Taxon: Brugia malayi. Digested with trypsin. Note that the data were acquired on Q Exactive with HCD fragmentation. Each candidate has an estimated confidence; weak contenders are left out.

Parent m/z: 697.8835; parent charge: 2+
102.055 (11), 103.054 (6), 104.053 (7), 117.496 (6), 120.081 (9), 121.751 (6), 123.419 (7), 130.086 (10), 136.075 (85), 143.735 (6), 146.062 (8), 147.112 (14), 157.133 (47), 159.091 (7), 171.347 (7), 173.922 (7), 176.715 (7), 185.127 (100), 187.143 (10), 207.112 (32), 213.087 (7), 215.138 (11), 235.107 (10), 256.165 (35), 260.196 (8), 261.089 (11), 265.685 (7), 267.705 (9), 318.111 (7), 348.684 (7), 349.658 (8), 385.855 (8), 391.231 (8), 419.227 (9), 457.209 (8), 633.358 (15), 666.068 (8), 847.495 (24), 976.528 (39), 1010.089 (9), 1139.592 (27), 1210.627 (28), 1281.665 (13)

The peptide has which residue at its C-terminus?
It is lysine (K).

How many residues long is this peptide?
Number of residues: 12.

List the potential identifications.
IAAYETLMELIK, firm, 99%

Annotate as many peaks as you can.
147.112 y1; 260.196 y2; 633.358 y5; 847.495 y7; 976.528 y8; 1139.592 y9; 1210.627 y10; 1281.665 y11; 185.127 b2; 256.165 b3; 419.227 b4; 130.086 y1-NH3; 157.133 a2; 391.231 a4; 187.143 internal TL-CO; 207.112 internal AY-CO; 215.138 internal TL; 235.107 internal AY; 261.089 internal ME; 102.055 imm(E); 104.053 imm(M); 136.075 imm(Y)

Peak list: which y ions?
y1, y2, y5, y7, y8, y9, y10 and y11.

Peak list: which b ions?
b2, b3 and b4.